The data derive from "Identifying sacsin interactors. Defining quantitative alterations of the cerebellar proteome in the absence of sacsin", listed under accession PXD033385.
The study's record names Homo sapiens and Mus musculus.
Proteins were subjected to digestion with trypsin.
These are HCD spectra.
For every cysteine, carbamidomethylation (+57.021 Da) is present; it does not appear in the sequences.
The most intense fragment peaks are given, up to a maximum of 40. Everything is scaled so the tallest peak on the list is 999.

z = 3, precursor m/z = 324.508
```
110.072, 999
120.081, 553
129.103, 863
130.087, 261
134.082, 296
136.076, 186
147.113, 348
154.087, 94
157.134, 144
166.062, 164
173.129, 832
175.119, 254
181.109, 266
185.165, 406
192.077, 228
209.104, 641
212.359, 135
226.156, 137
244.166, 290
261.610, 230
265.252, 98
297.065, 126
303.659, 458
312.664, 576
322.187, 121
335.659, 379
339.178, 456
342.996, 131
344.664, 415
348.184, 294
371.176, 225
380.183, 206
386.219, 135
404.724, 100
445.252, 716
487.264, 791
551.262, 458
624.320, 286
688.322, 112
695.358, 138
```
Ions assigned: y1 +R 175.12, y4 +TQM[Oxidation] 551.26, y5 +H 688.32, y5 2+ 344.66, y6 2+ +A 380.18, y4-CH4SO 487.26, y5-CH4SO 624.32, y5-CH4SO 2+ 312.66, y5-H2O 2+ 335.66, y6-CH4SO 695.36, y6-CH4SO 2+ 348.18, y6-H2O 2+ 371.18, a2 185.17, internal IAH 322.19, imm(H) 110.07
Match: VIAHTQM[Oxidation]R [99%]
Modified residues: oxidation on M7
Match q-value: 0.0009
Protein match: Large ribosomal subunit protein uL3 (RPL3, P39023)
Residues: 162-169
Species: Homo sapiens
Measured neutral mass: 970.502 Da